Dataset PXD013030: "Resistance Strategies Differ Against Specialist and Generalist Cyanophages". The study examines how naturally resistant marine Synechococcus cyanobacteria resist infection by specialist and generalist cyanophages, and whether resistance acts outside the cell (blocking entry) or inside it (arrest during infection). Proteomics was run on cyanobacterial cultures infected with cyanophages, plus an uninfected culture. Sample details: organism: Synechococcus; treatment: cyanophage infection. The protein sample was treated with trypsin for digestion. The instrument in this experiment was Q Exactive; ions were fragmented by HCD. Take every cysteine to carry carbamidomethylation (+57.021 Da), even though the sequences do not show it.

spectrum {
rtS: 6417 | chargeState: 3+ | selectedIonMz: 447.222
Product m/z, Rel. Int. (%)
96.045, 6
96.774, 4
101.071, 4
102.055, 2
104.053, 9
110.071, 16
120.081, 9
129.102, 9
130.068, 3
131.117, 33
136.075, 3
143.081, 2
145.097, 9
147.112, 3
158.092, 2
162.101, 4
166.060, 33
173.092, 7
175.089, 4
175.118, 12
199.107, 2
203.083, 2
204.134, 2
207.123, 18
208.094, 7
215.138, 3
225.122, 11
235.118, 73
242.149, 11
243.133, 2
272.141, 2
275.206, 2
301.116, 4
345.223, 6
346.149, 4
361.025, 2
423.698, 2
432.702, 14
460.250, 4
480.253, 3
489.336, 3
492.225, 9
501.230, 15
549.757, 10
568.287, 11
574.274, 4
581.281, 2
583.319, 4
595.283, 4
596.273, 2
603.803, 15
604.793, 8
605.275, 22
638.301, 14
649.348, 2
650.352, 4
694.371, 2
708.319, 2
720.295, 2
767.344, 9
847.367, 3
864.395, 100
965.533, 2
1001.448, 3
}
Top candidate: LQPHPEGGWYR, very high, 99%
Modified residues: none | Formula: C62H86N18O16 | Theoretical neutral mass: 1338.6469 Da | Explained intensity: 59% | Order not shown by the fragments: L1-Q2, G8-Y10
Peak assignments: 175.118: y1 +R | 581.281: y4 +GWY | 638.301: y5 +G | 767.344: y6 +E | 864.395: y7 +P | 432.702: y7++ | 1001.448: y8 +H | 501.230: y8++ | 549.757: y9++ +P | 242.149: b2 +LQ | 158.092: y1-NH3 | 847.367: y7-NH3 | 423.698: y7-H2O++ | 492.225: y8-H2O++ | 605.275: y10-NH3++ | 225.122: b2-NH3 | 207.123: int PH-CO | 235.118: int PH | 101.071: immonium Q | 102.055: immonium E | 110.071: immonium H | 136.075: immonium Y